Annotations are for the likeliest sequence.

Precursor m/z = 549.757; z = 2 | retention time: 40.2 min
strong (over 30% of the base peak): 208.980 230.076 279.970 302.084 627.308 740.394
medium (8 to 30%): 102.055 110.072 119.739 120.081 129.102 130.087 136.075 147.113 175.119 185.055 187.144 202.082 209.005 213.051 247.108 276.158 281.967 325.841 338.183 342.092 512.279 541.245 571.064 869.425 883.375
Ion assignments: y1 = 147.113 | y4 = 512.279 | y5 = 627.308 | y6 = 740.394 | y7 = 869.425 | b2 = 230.076 | y1-H2O = 129.102 | y1-NH3 = 130.087 | b2-NH3 = 213.051 | b3-NH3 = 342.092 | a2 = 202.082 | precursor-NH3²⁺ = 541.245 | imm(E) = 102.055 | imm(H) = 110.072
Sequence: DNELDDHLK
Certainty: 0.99
Other contenders: n/a
Modified residues: none; Elemental formula: C45H71N13O19; Monoisotopic mass: 1097.4989 Da; Explained intensity: 43%; Bond coverage: 5 of 8

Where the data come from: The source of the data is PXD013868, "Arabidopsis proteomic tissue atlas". Organism: Arabidopsis thaliana. Sample details: strain: Columbia-0; genotype: wild type. The proteins were cleaved with trypsin. Run on Q Exactive HF, fragmented with HCD.